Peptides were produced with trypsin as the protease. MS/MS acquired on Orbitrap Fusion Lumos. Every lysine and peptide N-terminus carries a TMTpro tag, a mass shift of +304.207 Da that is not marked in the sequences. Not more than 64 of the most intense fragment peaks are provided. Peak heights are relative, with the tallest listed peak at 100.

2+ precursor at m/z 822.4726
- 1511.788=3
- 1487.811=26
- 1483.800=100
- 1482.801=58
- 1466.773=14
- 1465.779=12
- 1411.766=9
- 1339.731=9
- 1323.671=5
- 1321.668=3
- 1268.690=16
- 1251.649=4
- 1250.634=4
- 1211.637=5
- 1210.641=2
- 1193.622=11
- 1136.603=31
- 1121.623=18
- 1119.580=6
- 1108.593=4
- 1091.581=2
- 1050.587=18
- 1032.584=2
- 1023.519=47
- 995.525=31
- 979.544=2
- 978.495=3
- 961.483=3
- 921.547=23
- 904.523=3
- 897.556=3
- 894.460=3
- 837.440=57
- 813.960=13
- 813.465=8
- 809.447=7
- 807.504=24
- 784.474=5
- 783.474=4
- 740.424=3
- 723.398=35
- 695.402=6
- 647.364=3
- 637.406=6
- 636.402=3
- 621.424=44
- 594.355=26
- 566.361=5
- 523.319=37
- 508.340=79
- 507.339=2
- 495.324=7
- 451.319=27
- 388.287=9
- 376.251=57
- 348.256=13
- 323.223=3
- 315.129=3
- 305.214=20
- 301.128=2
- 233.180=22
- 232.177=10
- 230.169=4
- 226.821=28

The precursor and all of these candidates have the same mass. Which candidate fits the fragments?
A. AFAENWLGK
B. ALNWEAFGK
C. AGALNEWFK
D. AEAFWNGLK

Best fit: A

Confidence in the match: 99%
Matched peaks: 451.319 = y1; 508.340 = y2; 621.424 = y3; 807.504 = y4; 921.547 = y5; 1050.587 = y6; 1121.623 = y7; 1268.690 = y8; 376.251 = b1; 523.319 = b2; 594.355 = b3; 723.398 = b4; 837.440 = b5; 1023.519 = b6; 1136.603 = b7; 1193.622 = b8; 904.523 = y5-NH3; 1032.584 = y6-H2O; 1119.580 = b7-NH3; 348.256 = a1; 495.324 = a2; 566.361 = a3; 695.402 = a4; 809.447 = a5; 995.525 = a6; 813.465 = p-H2O^2; 813.960 = p-NH3^2; 301.128 = int NW; 315.129 = int AEN; 305.214 = intact tag